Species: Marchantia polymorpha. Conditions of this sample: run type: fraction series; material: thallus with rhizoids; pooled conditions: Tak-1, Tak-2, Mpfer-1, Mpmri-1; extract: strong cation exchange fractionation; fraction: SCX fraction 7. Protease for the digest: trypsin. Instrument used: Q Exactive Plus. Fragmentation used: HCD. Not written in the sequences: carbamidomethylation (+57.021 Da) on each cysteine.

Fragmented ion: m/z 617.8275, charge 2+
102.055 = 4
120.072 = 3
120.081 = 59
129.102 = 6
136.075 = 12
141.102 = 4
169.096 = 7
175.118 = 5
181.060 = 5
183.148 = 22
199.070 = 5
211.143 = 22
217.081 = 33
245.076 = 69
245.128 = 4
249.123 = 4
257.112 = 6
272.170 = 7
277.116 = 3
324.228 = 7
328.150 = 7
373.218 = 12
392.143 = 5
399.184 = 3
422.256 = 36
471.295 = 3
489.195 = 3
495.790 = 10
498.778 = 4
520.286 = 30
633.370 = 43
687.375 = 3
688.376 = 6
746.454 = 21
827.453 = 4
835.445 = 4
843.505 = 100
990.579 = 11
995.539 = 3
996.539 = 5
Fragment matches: 102.055 Imm-E; 120.081 Imm-F; 175.118 y1; 183.148 int. PL-CO; 211.143 int. PL; 217.081 a2; 245.076 b2; 245.128 int. FP; 249.123 int. FT; 272.170 y2; 277.116 int. EF; 324.228 int. PLL; 373.218 y3; 392.143 b3; 422.256 y7++; 471.295 int. FPLL; 489.195 b4; 495.790 y8++; 520.286 y4; 633.370 y5; 746.454 y6; 843.505 y7; 990.579 y8
Matches:
- DEFPLLFTPR	0.99
PTMs: none | Molecular formula: C59H87N13O16 | Theoretical neutral mass: 1233.6394 Da | Precursor error: +0.9 ppm | Matched intensity: 86% | Backbone bonds with an ion: 8 of 9 | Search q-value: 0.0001